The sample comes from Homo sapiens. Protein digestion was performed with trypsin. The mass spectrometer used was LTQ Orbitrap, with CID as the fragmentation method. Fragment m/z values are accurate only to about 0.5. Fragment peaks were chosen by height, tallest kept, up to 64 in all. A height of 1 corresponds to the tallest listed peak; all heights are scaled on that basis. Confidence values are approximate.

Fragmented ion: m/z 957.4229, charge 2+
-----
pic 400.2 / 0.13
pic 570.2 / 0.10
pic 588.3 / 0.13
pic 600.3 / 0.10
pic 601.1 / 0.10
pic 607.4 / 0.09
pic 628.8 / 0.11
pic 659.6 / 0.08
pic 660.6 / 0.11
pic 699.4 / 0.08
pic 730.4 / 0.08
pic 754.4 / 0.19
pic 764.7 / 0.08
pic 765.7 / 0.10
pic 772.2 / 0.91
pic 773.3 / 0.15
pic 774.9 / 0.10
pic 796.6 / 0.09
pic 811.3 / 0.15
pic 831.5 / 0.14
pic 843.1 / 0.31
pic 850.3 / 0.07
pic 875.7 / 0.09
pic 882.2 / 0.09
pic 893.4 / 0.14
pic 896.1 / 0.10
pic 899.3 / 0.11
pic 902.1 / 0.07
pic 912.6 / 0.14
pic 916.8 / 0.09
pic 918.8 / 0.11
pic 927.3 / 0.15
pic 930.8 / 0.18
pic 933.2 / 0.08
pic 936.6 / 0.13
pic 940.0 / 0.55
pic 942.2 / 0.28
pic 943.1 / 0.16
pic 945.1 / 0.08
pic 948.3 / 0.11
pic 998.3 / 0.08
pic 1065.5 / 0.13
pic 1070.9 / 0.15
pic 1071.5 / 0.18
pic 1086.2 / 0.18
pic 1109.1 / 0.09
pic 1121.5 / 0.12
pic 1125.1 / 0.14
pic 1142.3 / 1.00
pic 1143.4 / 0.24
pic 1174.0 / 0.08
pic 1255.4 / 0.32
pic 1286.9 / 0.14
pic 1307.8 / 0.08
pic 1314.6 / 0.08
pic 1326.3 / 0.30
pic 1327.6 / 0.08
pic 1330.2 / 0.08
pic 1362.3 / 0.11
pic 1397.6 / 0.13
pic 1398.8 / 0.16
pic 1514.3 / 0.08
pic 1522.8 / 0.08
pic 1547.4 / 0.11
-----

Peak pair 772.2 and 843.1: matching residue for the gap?
The separation is 70.9, consistent with alanine (A) at residue mass 71.0.

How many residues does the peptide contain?
Its length is 18 residues.

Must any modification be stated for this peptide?
Yes. To report: oxidation on M16.

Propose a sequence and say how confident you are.
  DDSQAAAIAENNNSIM(+15.99)SF (prob. 0.99)

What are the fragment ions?
400.2,y3
600.3,y5
942.2,y8
1071.5,y9
1142.3,y10
1255.4,y11
1326.3,y12
1397.6,y13
588.3,b6
772.2,b8
843.1,b9
1086.2,b11
1314.6,b13
570.2,b6-H2O
754.4,b8-H2O
948.3,prec-H2O^2
773.3,b8 M+1
943.1,y8 M+1
1143.4,y10 M+1

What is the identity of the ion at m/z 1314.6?
It is b13 at m/z 1314.6: the first 13 residues (DDSQAAAIAENNN), charge 1+.

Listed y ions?
y3, y5, y8, y9, y10, y11, y12 and y13.